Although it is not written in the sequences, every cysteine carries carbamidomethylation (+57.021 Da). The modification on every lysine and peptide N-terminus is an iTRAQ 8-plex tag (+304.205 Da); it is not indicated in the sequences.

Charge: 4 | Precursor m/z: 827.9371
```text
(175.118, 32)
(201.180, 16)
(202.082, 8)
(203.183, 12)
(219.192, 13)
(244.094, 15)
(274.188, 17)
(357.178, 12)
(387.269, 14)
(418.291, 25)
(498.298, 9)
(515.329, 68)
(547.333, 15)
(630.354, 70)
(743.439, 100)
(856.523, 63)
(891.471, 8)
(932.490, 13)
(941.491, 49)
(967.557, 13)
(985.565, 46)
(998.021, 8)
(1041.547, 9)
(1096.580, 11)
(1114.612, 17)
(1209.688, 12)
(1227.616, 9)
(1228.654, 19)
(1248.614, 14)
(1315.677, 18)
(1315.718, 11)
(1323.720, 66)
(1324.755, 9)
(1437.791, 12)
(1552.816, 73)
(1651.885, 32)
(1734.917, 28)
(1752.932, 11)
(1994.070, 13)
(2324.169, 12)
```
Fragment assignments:
- y1+, 175.118
- int. SN, 202.082
- y2+, 274.188
- y3+, 387.269
- b1+, 418.291
- y4-NH3+, 498.298
- y4+, 515.329
- b2+, 547.333
- y5+, 630.354
- y6+, 743.439
- y7+, 856.523
- b11-H2O++, 932.490
- b11++, 941.491
- y8-NH3+, 967.557
- b12++, 998.021
- b13++, 1041.547
- y9-NH3+, 1096.580
- b5+, 1209.688
- y20-NH3++, 1315.677
- b7+, 1437.791
- b8+, 1552.816
- b9+, 1651.885
- b10-H2O+, 1734.917
- b10+, 1752.932
First choice: LEDKDDLDVTELSNEQLLDQLVR (confidence 99%)
Formula: C128[13C]14H238N36[15N]2O51
Share of listed intensity explained: 71%
Cleavages seen: 17 of 22
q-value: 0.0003
Source protein: Thymopoietin (Tmpo, Q3U955)
Position in protein: 103-125
Protein's organism: Mus musculus
Order not fixed by the main ion series: D3-D5, D6-L7, N14-Q16

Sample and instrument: Organism(s): Mus musculus. The digestion used trypsin. The mass spectrometer used for acquisition was TripleTOF 5600.